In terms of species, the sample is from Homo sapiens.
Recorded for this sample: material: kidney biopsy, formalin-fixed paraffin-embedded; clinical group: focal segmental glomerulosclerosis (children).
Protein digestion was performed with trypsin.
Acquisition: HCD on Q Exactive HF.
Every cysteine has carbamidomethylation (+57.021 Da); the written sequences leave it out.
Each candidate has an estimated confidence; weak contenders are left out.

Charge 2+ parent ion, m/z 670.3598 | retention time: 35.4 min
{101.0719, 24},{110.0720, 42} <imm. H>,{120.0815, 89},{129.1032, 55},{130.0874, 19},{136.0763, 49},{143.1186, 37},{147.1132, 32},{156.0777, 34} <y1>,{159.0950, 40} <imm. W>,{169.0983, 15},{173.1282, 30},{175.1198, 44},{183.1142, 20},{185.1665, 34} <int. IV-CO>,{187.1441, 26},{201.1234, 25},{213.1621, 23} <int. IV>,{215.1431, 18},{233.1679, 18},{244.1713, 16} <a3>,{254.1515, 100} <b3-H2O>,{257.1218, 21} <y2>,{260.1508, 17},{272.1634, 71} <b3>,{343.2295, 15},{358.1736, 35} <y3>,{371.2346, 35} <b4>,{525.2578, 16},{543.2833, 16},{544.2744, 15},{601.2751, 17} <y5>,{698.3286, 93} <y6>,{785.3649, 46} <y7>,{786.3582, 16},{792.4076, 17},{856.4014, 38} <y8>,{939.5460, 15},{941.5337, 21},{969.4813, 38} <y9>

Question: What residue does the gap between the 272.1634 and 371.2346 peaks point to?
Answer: It works out to 99.0712, which fits valine (V) (residue mass 99.0684).

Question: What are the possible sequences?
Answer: GTIVLASPGWTTH, 0.99